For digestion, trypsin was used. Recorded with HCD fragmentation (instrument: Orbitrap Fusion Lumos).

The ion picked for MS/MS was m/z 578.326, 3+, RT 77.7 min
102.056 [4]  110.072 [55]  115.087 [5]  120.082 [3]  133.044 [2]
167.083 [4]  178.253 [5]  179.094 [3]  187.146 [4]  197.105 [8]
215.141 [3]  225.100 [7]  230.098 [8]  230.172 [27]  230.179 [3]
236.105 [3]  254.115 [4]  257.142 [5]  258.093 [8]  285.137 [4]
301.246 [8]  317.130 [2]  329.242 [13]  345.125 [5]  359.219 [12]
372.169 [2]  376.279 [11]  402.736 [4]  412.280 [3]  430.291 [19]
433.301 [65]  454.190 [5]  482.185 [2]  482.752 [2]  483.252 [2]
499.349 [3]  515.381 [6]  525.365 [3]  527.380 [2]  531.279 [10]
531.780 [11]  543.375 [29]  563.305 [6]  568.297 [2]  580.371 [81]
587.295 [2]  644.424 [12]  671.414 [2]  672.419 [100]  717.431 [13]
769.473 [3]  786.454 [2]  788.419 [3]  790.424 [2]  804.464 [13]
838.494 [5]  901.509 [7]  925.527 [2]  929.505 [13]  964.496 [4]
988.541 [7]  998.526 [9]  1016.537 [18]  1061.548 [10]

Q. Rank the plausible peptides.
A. {"(tmt)-VTLEPC(cam)SHFGK(tmt)": "99%"}

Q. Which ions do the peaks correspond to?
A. 102.056 = imm. E; 110.072 = imm. H; 120.082 = imm. F; 133.044 = imm. C(cam); 187.146 = int TL-CO; 197.105 = int SH-CO; 215.141 = int TL; 225.100 = int SH; 230.098 = int PC(cam)-CO; 230.172 = whole tag; 257.142 = int HF-CO; 258.093 = int PC(cam); 285.137 = int HF; 301.246 = a1; 329.242 = b1; 345.125 = int PC(cam)S; 359.219 = y4^2; 372.169 = int SHF; 376.279 = y1; 402.736 = y5^2; 412.280 = b2-H2O; 430.291 = b2; 433.301 = y2; 482.185 = int PC(cam)SH; 482.752 = y6^2; 483.252 = y6^2 iso1; 515.381 = a3; 525.365 = b3-H2O; 531.279 = y7^2; 531.780 = y7^2 iso1; 543.375 = b3; 568.297 = b8-H2O^2; 580.371 = y3; 644.424 = a4; 672.419 = b4; 717.431 = y4; 769.473 = b5; 786.454 = y5-H2O; 804.464 = y5; 901.509 = a6; 929.505 = b6; 964.496 = y6; 988.541 = a7; 998.526 = b7-H2O; 1016.537 = b7; 1061.548 = y7

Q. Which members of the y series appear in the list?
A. y1, y2, y3, y4, y5, y6 and y7.

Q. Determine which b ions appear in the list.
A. b1, b2, b3, b4, b5, b6 and b7.

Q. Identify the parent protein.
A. Riboflavin biosynthesis protein RibD (Dhaf_2808, B8FXB3), residues 71 to 81.

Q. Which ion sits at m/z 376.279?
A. Peak at m/z 376.279, assigned y1: the last residue (K), charge 1+.